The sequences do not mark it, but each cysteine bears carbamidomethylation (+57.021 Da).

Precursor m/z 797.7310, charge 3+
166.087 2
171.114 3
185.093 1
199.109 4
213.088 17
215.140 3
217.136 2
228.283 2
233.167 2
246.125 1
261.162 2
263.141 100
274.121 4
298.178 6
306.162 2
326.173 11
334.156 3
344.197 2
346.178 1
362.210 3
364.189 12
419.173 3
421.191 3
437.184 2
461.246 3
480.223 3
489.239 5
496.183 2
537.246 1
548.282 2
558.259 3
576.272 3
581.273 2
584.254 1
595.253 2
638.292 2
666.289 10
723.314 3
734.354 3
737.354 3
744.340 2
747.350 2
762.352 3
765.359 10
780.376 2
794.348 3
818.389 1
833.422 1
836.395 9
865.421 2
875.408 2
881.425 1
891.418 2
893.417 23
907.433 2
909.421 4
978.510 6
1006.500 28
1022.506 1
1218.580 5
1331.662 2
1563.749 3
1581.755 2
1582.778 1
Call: AVGHDGEVAGLPDIYSWFITPF - 99%
Precursor mass error: +5.4 ppm; Cleavages seen: 14 of 21; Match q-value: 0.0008; Observed mass: 2390.171 Da
Assigned peaks: y(1) at 166.087; b(2) at 171.114; internal PD-CO at 185.093; internal TP at 199.109; internal PD at 213.088; internal IT at 215.140; internal FI-CO at 233.167; internal SW-CO at 246.125; internal FI at 261.162; y(2) at 263.141; internal SW at 274.121; internal WF-CO at 306.162; internal LPD at 326.173; internal WF at 334.156; internal FIT-H2O at 344.197; y(3)-H2O at 346.178; internal FIT at 362.210; y(3) at 364.189; internal YSW-H2O at 419.173; internal SWF at 421.191; internal YSW at 437.184; b(5) at 480.223; internal PDIY at 489.239; b(6) at 537.246; internal PDIYS at 576.272; internal YSWF at 584.254; a(7) at 638.292; b(7) at 666.289; b(8)-H2O at 747.350; internal PDIYSW at 762.352; b(8) at 765.359; b(9)-H2O at 818.389; b(9) at 836.395; a(10) at 865.421; b(10)-H2O at 875.408; b(10) at 893.417; a(11) at 978.510; b(11) at 1006.500; b(13) at 1218.580; b(14) at 1331.662; b(16)-H2O at 1563.749; b(16) at 1581.755

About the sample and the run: In terms of species, the sample is from Bombyx mori. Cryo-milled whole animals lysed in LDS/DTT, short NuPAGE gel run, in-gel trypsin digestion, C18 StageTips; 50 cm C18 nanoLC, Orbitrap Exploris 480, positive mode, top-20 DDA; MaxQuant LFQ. Digestion was done with trypsin. The instrument was Orbitrap Exploris 480, and the fragmentation method was HCD.